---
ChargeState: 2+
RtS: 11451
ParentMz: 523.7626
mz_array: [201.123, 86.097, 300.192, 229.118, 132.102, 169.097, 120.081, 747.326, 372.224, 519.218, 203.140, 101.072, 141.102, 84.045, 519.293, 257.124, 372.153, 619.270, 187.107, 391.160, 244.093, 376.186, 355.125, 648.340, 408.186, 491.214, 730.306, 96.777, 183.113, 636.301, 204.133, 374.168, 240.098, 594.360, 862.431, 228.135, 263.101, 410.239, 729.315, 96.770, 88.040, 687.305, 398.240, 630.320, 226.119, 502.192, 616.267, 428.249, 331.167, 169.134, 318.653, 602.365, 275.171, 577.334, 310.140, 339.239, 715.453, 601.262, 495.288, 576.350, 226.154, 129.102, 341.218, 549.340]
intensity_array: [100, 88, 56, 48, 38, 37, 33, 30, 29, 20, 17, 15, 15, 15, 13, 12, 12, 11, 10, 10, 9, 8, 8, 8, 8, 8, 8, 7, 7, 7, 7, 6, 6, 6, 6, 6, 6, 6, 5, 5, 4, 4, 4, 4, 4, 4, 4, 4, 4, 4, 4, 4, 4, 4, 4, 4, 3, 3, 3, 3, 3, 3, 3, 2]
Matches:
1. DLFDQQPAL	99%
Chemical formula: C47H71N11O16; Monoisotopic mass: 1045.5080 Da; Precursor error: +2.5 ppm; Share of listed intensity explained: 75%; Backbone bonds with an ion: 7 of 8; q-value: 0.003; Precursor neutral mass: 1045.511 Da; Termini: one end was not made by the enzyme
Ions assigned: 84.05 [Imm-Q-NH3], 86.10 [Imm-L/I], 88.04 [a1], 101.07 [Imm-Q], 120.08 [Imm-F], 132.10 [y1], 141.10 [internal PA-CO], 169.10 [internal PA], 201.12 [a2], 203.14 [y2], 226.12 [internal QP], 229.12 [b2], 244.09 [internal DQ], 257.12 [internal QQ], 263.10 [internal FD], 300.19 [y3], 372.15 [internal DQQ], 376.19 [b3], 391.16 [internal FDQ], 410.24 [y4-H2O], 428.25 [y4], 491.21 [b4], 519.22 [internal FDQQ], 601.26 [b5-H2O], 619.27 [b5], 729.32 [b6-H2O], 730.31 [b6-NH3], 747.33 [b6]

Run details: The protease used was trypsin. Measured on Q Exactive (HCD).